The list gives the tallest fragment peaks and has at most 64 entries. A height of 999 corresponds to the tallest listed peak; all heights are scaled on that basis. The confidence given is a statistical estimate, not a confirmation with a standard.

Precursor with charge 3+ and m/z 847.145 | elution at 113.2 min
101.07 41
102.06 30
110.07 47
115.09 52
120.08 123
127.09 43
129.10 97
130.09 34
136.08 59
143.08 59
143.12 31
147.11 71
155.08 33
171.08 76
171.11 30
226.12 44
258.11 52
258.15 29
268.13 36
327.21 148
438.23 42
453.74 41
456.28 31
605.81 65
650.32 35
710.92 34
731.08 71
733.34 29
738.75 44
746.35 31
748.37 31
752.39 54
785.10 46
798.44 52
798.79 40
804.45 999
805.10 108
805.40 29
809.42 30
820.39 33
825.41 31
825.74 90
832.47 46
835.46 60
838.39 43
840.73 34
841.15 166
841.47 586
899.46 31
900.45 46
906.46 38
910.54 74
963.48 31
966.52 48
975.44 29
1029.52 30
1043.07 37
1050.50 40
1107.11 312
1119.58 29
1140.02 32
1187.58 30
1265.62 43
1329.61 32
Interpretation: GIRPAINVGLSVSRVGSAAQTRAMK - 90%
Mods: none
Elemental formula: C107H191N37O32S
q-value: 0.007
Source protein: ATP synthase F(1) complex subunit alpha, mitochondrial (ATP5F1A, P25705)
Precursor neutral mass: 2538.413 Da
Stretches of unproven order: G1-I2, P4-I6, N7-R14, V15-S17, A18-M24
Ion assignments: immonium Q = 101.07 | y1-H2O = 129.10 | y1-NH3 = 130.09 | a2 = 143.12 | y1 = 147.11 | b2 = 171.11 | b3 = 327.21 | b14^2 = 710.92 | b17^2 = 832.47 | parent-H2O^3 = 841.15 | parent-NH3^3 = 841.47 | y19^2 = 966.52 | y22^2 = 1107.11 | y11 = 1119.58

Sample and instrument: Organism: Homo sapiens. Experimental condition: material: brain; extract: sarkosyl-insoluble fraction; method: label-free LC-MS/MS, Q Exactive Plus. Digestion enzyme: trypsin. Fragmented by HCD.